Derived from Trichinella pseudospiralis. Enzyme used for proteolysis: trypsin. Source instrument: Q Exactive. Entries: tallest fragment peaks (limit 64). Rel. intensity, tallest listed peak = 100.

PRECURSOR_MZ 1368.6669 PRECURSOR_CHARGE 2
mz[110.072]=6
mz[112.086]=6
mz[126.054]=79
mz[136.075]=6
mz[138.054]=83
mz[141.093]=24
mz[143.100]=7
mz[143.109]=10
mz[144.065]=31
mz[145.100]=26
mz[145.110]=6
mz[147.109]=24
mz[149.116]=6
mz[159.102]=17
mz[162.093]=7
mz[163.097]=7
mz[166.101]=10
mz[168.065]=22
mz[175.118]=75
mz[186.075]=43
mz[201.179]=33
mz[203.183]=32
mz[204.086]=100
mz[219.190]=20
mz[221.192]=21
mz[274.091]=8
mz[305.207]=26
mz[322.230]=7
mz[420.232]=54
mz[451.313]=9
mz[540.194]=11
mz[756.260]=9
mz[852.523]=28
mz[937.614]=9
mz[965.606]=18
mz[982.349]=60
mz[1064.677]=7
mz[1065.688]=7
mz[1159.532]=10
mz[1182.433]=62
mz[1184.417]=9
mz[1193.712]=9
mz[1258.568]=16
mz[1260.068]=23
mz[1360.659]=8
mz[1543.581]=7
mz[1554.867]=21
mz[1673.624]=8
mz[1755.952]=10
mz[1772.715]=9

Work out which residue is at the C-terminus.
Arginine, written R.

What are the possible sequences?
- [iTRAQ8plex]-DK[iTRAQ8plex]LVEFVDAEPESETC[Methylthio]DR (99%)

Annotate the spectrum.
175.118 y1; 1182.433 y10; 982.349 y8; 420.232 b1; 852.523 b2; 305.207 intact tag; 1554.867 b8; 965.606 b3; 540.194 y4; 1193.712 b5; 756.260 y6; 937.614 a3; 1543.581 y13; 1065.688 b4 13C; 1064.677 b4; 112.086 immonium R-NH3

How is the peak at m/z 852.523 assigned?
The peak at m/z 852.523 belongs to b2, i.e. the first 2 residues (DK), charge 1+.

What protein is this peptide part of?
Nudix hydrolase 6 (T4A_12454, A0A0V1ED69), residues 58 to 75; number of other genes with the same peptide: 3.